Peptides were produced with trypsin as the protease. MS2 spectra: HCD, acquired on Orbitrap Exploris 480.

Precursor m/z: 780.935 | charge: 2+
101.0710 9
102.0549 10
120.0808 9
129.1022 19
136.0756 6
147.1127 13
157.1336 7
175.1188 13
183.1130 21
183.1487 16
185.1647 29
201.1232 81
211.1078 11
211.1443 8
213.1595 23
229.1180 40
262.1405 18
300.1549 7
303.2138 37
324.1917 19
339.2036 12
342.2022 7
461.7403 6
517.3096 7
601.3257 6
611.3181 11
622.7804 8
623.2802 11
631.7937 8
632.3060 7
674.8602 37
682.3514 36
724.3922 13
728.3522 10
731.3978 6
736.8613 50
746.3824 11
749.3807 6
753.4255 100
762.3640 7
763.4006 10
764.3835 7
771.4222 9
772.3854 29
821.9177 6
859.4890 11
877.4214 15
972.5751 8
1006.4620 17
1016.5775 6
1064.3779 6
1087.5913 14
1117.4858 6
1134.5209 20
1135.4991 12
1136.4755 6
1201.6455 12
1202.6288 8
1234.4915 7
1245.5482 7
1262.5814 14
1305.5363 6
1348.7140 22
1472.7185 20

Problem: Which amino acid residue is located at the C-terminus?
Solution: The residue is lysine (K).

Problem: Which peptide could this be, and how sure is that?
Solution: IVFNDIKQELVDK
Confidence: 0.99
Runners-up: -

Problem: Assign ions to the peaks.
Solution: Q immonium at 101.0710 | E immonium at 102.0549 | F immonium at 120.0808 | y1-H2O at 129.1022 | y1 at 147.1127 | a2 at 185.1647 | b2 at 213.1595 | y2 at 262.1405 | y10(2+) at 601.3257 | y11(2+) at 674.8602 | y12(2+) at 724.3922 | y6 at 731.3978 | y7 at 859.4890 | y8 at 972.5751 | y10 at 1201.6455 | y11 at 1348.7140
Probable second peptide in the scan: EVLADEEKEC(+57.02)DSAVAPIQQEMNDVDKR, 4+, precursor 780.36. Ions: y1 at 175.1188 | b2 at 229.1180 | y2 at 303.2138 | b3 at 342.2022 | y4 at 517.3096 | y6 at 746.3824 | y7 at 877.4214 | y8 at 1006.4620 | y9 at 1134.5209 | y10 at 1262.5814 | y12 at 1472.7185